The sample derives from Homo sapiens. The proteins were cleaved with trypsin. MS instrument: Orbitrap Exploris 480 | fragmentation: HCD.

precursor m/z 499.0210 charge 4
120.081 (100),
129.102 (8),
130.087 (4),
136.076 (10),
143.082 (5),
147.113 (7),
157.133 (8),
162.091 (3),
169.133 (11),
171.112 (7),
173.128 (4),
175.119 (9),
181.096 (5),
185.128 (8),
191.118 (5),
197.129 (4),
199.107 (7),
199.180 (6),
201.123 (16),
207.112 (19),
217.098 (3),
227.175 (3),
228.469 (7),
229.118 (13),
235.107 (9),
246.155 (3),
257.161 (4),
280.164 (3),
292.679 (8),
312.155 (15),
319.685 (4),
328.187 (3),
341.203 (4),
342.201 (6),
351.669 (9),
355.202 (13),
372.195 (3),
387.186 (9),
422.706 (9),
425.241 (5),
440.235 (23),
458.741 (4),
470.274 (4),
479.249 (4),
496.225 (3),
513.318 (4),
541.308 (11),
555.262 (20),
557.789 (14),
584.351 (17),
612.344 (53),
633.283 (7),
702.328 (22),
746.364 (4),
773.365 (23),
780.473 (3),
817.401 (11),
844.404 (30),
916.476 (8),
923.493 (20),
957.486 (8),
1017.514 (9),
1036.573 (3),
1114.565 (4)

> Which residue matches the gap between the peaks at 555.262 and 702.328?
They sit 147.066 apart, and that matches phenylalanine (F) (residue mass 147.068).

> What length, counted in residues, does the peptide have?
The peptide is 19 residues long.

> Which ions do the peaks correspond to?
mz,ion
175.12,y1 +R
246.16,y2 +A
440.24,y4 +GH
555.26,y5 +D
702.33,y6 +F
351.67,y6++
773.37,y7 +A
387.19,y7++
844.40,y8 +A
422.71,y8++
957.49,y9 +L
479.25,y9++
185.13,b2 +AL
470.27,b4 +RE
541.31,b5 +A
612.34,b6 +A
355.20,b7++ +P
923.49,b9 +VD
1036.57,b10 +L
157.13,a2
584.35,a6
143.08,int AA
169.13,int PV-CO
197.13,int PV
199.18,int LL-CO
201.12,int DL-CO
227.18,int LL
229.12,int DL
312.16,int PVD
328.19,int VDL
342.20,int DLL
425.24,int PVDL
120.08,imm F

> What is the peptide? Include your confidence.
1) ALREAAPVDLLAAFDGHAR, very high, 99%
Another precursor seems to contribute: FSFPTVALHSMMK, charge 3, m/z 499.25; its peaks: y1 147.11, b2 235.11, y4 496.23, y5 633.28, y6 746.36, y7 817.40, y8 916.48, y9 1017.51, y10 1114.57